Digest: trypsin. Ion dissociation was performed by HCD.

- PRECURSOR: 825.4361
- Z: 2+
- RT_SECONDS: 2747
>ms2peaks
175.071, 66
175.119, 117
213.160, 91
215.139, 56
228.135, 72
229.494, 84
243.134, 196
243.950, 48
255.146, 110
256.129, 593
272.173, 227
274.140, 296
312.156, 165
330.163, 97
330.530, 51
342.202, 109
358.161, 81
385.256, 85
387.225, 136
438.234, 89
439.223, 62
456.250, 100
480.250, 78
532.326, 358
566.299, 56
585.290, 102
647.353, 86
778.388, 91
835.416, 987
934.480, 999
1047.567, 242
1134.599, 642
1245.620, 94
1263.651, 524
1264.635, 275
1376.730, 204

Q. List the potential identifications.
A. SSVLESIVGMDFLPR (99%)

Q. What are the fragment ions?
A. {"y1": 175.119, "y2": 272.173, "y3": 385.256, "y4": 532.326, "y5": 647.353, "y6": 778.388, "y7": 835.416, "y8": 934.480, "y9": 1047.567, "y10": 1134.599, "y11": 1263.651, "y12": 1376.730, "b2": 175.071, "b3": 274.140, "b4": 387.225, "y2-17": 255.146, "b3-18": 256.129, "b6-18": 585.290, "int. VL": 213.160, "int. LE-28": 215.139, "int. LE": 243.134, "int. VLE": 342.202}

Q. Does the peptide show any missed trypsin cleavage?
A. No missed sites.

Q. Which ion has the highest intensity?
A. Peak m/z 934.480 -> y8: the last 8 residues (VGMDFLPR), charge 1+.

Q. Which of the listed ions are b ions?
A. b2, b3 and b4.